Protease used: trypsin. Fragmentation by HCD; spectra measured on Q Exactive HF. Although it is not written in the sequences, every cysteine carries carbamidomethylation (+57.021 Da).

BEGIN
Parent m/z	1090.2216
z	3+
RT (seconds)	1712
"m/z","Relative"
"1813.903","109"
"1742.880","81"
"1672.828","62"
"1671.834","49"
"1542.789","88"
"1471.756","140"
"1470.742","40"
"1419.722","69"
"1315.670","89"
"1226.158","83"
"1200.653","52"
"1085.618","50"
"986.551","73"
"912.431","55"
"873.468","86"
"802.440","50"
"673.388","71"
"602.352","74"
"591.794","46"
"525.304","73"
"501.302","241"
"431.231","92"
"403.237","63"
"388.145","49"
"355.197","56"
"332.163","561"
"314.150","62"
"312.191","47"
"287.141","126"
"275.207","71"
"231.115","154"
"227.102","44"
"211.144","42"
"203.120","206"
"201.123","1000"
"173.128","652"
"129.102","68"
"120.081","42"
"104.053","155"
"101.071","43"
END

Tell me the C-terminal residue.
K, lysine.

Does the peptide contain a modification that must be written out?
The answer is no.

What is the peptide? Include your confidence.
  TVMVTGDNPLTAAAIAAEAGVDDVLAEATPEKK (prob. 99%)

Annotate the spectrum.
104.05 = immonium M, 129.10 = y1-18, 173.13 = a2, 201.12 = b2, 203.12 = internal VM-28, 211.14 = internal PL, 227.10 = internal PE, 231.12 = internal VM, 275.21 = y2, 312.19 = internal PLT, 314.15 = b3-18, 332.16 = b3, 355.20 = internal PEK, 388.15 = internal TGDN, 403.24 = a4, 431.23 = b4, 501.30 = y4, 525.30 = internal PLTAAA, 602.35 = y5, 673.39 = y6, 802.44 = y7, 873.47 = y8, 986.55 = y9, 1085.62 = y10, 1200.65 = y11, 1226.16 = y25^2, 1315.67 = y12, 1419.72 = y29^2, 1471.76 = y14, 1542.79 = y15, 1671.83 = y16, 1672.83 = y16+i, 1742.88 = y17, 1813.90 = y18

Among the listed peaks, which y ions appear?
y2, y4, y5, y6, y7, y8, y9, y10, y11, y12, y14, y15, y16, y17, y18, y25 and y29.

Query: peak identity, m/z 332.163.
Identity of m/z 332.163: b3 - the first 3 residues (TVM), charge 1+.

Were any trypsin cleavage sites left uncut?
Yes; the enzyme missed 1, after K32.

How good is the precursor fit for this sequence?
Expected m/z 1090.2254; deviation -3.5 ppm.